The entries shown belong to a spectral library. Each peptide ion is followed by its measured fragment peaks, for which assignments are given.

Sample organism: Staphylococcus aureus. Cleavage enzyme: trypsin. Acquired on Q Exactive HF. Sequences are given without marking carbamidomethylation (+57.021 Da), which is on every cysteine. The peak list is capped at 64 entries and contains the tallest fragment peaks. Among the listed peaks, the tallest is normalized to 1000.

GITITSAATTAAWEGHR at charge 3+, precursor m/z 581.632
    (131.082 65) = int. SA-28
    (136.076 362)
    (141.066 60) = int. SA-18
    (142.123 67)
    (143.082 47) = int. AA
    (143.118 1000) = a2
    (145.097 39) = int. AT-28
    (158.093 45) = y1-17
    (159.077 177) = int. SA
    (159.092 95) = imm W
    (161.092 59) = int. TS-28
    (169.134 54)
    (171.076 216) = int. TS-18
    (171.113 317) = b2
    (173.092 77) = int. AT
    (175.119 333) = y1
    (185.092 101)
    (187.072 81) = int. EG
    (187.144 766) = int. IT-28
    (189.087 61) = int. TS
    (195.088 42) = int. GH
    (197.129 55) = int. IT-18
    (215.139 223) = int. IT
    (223.108 52)
    (226.119 45)
    (227.139 84)
    (230.114 62) = int. SAA
    (238.119 43)
    (242.114 265) = int. TSA-18
    (254.150 304) = b3-18
    (256.129 73)
    (260.124 130) = int. TSA
    (272.160 204) = b3
    (298.176 42) = int. TIT-18
    (312.177 47) = y2
    (313.151 76)
    (316.186 48) = int. TIT
    (327.167 45)
    (331.161 81) = int. TSAA
    (339.239 73)
    (343.162 45)
    (352.174 56) = y3-17
    (355.198 44)
    (369.199 366) = y3
    (396.188 84)
    (402.246 189)
    (414.198 67)
    (497.237 42)
    (498.242 238) = y4
    (517.273 150)
    (616.341 251)
    (684.321 374) = y5
    (729.426 144)
    (755.358 468) = y6
    (816.457 269)
    (826.395 420) = y7
    (927.443 416) = y8
    (979.522 79)
    (1028.491 406) = y9
    (1081.519 42) = y10-18
    (1099.528 256) = y10
    (1170.564 109) = y11
    (1257.596 80) = y12
    (1358.645 72) = y13
Reliability: almost certain